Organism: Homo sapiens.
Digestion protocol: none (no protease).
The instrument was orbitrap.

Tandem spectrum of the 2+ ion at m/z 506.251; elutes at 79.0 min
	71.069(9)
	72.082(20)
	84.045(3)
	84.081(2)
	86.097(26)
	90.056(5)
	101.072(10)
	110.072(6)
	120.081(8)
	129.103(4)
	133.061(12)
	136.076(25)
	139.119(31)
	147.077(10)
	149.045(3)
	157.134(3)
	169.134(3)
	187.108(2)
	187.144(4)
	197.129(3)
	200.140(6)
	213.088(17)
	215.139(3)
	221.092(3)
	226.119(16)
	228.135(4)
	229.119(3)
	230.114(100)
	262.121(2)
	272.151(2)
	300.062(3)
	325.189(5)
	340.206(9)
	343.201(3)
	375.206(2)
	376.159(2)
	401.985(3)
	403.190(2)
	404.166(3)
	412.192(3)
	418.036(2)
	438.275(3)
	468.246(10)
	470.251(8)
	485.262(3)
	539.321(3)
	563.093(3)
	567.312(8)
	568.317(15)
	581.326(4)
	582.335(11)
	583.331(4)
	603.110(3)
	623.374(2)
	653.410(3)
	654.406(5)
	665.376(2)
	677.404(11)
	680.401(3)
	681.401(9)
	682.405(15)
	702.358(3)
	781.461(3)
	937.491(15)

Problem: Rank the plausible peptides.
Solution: NLFNNVYGA (95%)

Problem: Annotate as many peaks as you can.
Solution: 86.10 imm. L/I | 136.08 imm. Y | 72.08 imm. V | 147.08 y2 | 120.08 imm. F | 200.14 a2 | 90.06 y1 | 228.14 b2 | 702.36 b6 | 375.21 b3